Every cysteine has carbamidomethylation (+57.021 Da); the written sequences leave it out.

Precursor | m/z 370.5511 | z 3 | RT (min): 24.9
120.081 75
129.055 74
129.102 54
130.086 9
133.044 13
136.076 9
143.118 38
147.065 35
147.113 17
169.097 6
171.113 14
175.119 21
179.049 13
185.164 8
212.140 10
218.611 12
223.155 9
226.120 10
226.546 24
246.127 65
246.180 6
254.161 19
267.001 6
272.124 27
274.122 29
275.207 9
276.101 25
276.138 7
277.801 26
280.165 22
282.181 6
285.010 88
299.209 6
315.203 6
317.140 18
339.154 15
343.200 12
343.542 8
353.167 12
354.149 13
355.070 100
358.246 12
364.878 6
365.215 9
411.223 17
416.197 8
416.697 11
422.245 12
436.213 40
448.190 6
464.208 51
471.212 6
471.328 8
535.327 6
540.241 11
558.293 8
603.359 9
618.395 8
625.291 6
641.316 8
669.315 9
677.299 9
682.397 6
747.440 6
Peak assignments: {"y(1)": 147.113, "y(2)": 275.207, "y(3)": 422.245, "y(4)": 535.327, "y(5)": 682.397, "b(3)": 299.209, "y(1)-H2O": 129.102, "y(1)-NH3": 130.086, "y(3)-CH4SO": 358.246, "y(4)-CH4SO": 471.328, "y(5)-CH4SO": 618.395, "y(6)-CH4SO": 747.440, "b(2)-NH3": 169.097, "b(3)-NH3": 282.181, "b(4)-NH3": 411.223, "b(5)-NH3": 558.293, "precursor-NH3+++": 364.878, "imm F": 120.081}
Candidate: KGIEFLM[Oxidation]KK - 0.90
Modified residues: oxidation on M7 | Mass error: +0.0 ppm | Matched intensity: 22% | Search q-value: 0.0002 | Stretches of unproven order: K1-I3

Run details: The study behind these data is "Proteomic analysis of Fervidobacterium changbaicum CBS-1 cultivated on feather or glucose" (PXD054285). The sample is from Fervidobacterium changbaicum. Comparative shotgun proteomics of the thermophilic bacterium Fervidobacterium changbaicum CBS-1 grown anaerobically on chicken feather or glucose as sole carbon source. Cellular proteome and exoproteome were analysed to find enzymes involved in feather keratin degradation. Sample conditions: strain: CBS-1; genome: CP026721. The proteins were cleaved with trypsin. The experiment used Orbitrap Exploris 480 as its mass spectrometer.